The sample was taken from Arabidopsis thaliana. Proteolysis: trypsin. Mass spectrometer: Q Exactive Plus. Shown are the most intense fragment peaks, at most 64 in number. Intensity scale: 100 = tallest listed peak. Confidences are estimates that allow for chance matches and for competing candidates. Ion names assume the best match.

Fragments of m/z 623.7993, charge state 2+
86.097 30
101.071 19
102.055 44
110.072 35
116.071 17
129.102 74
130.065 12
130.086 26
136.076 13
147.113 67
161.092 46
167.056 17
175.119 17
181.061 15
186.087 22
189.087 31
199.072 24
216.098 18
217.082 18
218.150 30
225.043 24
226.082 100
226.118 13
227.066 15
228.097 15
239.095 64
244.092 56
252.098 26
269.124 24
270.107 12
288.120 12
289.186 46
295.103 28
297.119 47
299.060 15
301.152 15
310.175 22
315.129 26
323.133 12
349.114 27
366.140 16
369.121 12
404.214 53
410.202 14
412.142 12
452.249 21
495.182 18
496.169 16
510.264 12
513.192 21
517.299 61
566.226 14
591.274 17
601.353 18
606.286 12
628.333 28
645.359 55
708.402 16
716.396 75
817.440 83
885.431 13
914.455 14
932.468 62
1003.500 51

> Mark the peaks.
147.113 y(1) +K | 218.150 y(2) +A | 289.186 y(3) +A | 404.214 y(4) +D | 517.299 y(5) +L | 645.359 y(6) +Q | 716.396 y(7) +A | 817.440 y(8) +T | 932.468 y(9) +D | 1003.500 y(10) +A | 244.092 b(2) +EN | 315.129 b(3) +A | 129.102 y(1)-H2O | 130.086 y(1)-NH3 | 628.333 y(6)-NH3 | 914.455 y(9)-H2O | 226.082 b(2)-H2O | 227.066 b(2)-NH3 | 297.119 b(3)-H2O | 412.142 b(4)-H2O | 513.192 b(5)-H2O | 102.055 a(1) | 216.098 a(2) | 186.087 int(NA) | 189.087 int(DT-CO) | 199.072 int(DT-H2O) | 217.082 int(DT) | 270.107 int(ADT-H2O) | 288.120 int(ADT) | 301.152 int(TAQ) | 86.097 imm L/I | 101.071 imm Q

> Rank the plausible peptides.
ENADTAQLDAAK
Chance of being right: 99%
Competing matches: none in contention

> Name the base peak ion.
Identity of m/z 226.082: b(2)-H2O - the first 2 residues (EN), charge 1+ after loss of water.

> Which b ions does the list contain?
b2 and b3.